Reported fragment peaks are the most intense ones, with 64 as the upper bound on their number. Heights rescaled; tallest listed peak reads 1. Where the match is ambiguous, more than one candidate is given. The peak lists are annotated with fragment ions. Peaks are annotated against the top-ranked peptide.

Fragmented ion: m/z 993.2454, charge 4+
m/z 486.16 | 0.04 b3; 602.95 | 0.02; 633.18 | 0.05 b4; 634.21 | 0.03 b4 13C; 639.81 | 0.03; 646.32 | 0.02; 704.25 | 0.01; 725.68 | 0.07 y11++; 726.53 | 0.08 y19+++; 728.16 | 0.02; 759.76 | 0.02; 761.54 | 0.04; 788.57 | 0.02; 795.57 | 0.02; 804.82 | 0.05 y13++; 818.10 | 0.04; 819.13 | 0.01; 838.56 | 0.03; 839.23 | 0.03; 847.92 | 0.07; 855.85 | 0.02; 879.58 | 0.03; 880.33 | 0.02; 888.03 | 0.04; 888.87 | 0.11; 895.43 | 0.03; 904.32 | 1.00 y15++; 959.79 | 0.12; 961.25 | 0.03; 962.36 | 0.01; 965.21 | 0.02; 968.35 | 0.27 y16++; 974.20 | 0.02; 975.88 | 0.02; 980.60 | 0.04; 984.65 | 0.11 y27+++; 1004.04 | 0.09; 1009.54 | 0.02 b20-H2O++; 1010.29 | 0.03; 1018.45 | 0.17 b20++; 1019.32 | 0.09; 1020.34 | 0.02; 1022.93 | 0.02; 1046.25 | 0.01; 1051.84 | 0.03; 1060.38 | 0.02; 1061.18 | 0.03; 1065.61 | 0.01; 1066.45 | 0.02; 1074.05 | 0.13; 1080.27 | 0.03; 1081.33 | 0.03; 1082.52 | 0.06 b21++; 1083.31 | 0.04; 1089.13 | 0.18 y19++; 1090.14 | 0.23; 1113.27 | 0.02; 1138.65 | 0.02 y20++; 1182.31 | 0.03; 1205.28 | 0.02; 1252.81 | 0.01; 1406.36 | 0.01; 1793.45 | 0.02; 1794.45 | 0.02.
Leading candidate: (tmt)-NAAFGQSGGANSDSNSVGNAQPTSAPSVESHPVLEK(tmt)
Match probability: 0.99
Modified residues: a TMT 6/10/11-plex tag on the N-terminus and a TMT 6/10/11-plex tag on K36; Molecular formula: C161[13C]8H267N47[15N]2O61; Precursor error: +0.5 ppm; Matched intensity: 54%; Bonds covered: 9 of 35; Precursor neutral mass: 3968.952 Da

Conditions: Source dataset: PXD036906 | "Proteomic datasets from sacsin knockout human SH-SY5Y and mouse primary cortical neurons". Organism(s): Mus musculus. Proteolytic enzyme: trypsin. Fragmentation used: CID. MS2 resolution: low (0.5 m/z tolerance).